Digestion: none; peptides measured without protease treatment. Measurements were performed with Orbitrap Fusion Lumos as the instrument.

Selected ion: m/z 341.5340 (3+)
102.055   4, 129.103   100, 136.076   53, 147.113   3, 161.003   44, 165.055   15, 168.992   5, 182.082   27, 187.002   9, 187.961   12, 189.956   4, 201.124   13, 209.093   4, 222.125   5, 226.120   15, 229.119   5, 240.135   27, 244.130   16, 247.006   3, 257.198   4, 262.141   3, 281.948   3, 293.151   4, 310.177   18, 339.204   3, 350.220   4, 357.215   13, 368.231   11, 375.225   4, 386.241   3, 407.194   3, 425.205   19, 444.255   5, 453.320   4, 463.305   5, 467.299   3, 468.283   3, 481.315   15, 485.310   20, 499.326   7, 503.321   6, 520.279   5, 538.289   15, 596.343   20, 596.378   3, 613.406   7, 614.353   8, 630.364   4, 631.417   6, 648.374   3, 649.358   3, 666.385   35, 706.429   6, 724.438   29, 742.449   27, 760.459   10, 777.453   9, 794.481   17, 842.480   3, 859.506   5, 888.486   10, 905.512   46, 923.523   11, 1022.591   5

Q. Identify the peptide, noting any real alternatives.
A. VEKKIDKY 99%

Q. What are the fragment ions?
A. y1+ at 182.082 | y2+ at 310.177 | y3+ at 425.205 | y4+ at 538.289 | y5+ at 666.385 | y6+ at 794.481 | y7+ at 923.523 | b2+ at 229.119 | b3+ at 357.215 | b4+ at 485.310 | y2-NH3+ at 293.151 | y3-H2O+ at 407.194 | y4-H2O+ at 520.279 | y5-H2O+ at 648.374 | y5-NH3+ at 649.358 | y6-NH3+ at 777.453 | y7-H2O+ at 905.512 | b3-H2O+ at 339.204 | b4-H2O+ at 467.299 | b4-NH3+ at 468.283 | a2+ at 201.124 | prec+ at 1022.591 | DK internal at 244.130 | KK internal at 257.198 | EKK-H2O internal at 368.231 | EKK internal at 386.241 | EKKI internal at 499.326 | Imm-E at 102.055 | Imm-Y at 136.076